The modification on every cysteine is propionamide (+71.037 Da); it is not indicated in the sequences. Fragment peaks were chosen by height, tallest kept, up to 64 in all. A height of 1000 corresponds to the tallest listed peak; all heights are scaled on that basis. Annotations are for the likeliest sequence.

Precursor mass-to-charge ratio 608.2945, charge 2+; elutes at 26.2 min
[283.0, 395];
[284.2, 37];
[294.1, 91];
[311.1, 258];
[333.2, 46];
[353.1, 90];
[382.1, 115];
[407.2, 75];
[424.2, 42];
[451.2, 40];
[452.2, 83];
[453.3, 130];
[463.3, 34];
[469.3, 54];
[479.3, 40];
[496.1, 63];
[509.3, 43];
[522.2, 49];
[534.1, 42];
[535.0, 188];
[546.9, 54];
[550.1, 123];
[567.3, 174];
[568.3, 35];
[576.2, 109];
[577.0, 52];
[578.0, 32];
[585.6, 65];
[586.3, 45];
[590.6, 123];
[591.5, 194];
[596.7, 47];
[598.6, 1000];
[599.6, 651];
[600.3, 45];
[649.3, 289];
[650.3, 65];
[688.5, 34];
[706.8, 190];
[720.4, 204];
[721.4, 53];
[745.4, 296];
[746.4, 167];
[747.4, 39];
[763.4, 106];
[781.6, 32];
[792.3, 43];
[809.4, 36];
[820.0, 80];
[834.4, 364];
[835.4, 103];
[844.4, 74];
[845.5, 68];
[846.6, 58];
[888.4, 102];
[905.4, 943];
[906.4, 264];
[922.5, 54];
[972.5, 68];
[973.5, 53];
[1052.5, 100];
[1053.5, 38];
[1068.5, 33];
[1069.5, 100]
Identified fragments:
283.0,a2+
294.1,y2+
311.1,b2+
382.1,b3+
407.2,y3+
453.3,y8++
479.3,b4-NH3+
496.1,b4+
535.0,y9++
550.1,b5-NH3+
567.3,b5+
568.3,b5+ M+1
649.3,y5+
650.3,y5+ M+1
720.4,y6+
721.4,y6+ M+1
792.3,b7-NH3+
809.4,b7+
834.4,y7+
835.4,y7+ M+1
888.4,y8-NH3+
905.4,y8+
906.4,y8+ M+1
922.5,b8+
1052.5,b9-NH3+
1053.5,b9-NH3+ M+1
1068.5,y9+
1069.5,b9+
Top hit: FYANANQIM[Oxidation]K
P(correct): 99%
Modified residues: oxidation on M9; Mass error: -0.8 ppm; Order taken from the database: N6-Q7

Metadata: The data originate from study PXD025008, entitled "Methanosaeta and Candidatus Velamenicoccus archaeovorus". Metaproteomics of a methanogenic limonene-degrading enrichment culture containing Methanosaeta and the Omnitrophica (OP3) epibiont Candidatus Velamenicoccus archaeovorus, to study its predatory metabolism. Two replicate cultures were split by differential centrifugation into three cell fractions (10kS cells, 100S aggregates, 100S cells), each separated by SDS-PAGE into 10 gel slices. The sample: run type: fraction series; organism: Methanosaeta and Candidatus Velamenicoccus archaeovorus (enrichment culture); material: cells; medium: methanogenic medium with limonene as carbon source; extract: 10 000 S pellet (10kS cells); fraction: gel slice 02. Enzymatic digestion was performed using trypsin. Acquisition details: instrument LTQ Orbitrap Velos, fragmentation CID. Fragment masses are of low resolution, good to about 0.5 m/z.